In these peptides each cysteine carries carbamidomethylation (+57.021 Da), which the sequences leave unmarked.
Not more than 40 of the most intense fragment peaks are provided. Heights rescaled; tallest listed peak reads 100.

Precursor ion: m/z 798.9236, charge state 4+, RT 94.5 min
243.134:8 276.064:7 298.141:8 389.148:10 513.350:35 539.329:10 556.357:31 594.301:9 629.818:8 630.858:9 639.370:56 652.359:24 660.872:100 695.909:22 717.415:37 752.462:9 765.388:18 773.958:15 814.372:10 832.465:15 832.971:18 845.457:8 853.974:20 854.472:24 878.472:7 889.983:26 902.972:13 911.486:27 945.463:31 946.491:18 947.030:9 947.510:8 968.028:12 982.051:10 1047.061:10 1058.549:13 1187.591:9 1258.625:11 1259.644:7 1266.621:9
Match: KDGNASGTTLLEALDCILPPTRPTDK[Carbamyl]PLR (35%)
Fragment ions: int(LE) 243.13, int(DC) 276.06, int(LDC) 389.15, y4-17 539.33, y4 556.36, b12^2+ 594.30, b13^2+ 629.82, y11-17^2+ 652.36, y11^2+ 660.87, y12^2+ 717.42, y13^2+ 773.96, b9-18 814.37, y14-17^2+ 845.46, y14^2+ 853.97, y14^2+ 13C 854.47, y15-17^2+ 902.97, y15^2+ 911.49, b10 945.46, y16^2+ 968.03, b11 1058.55, b12 1187.59, b13 1258.63

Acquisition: The analysed material came from Homo sapiens. Conditions of this sample: strain: SGBS; material: differentiating adipocytes (cells); treatment: adipogenic differentiation; extract: acetyl-lysine immunoaffinity enriched peptides. The proteins underwent trypsin digestion. The mass spectrometer was Q Exactive HF.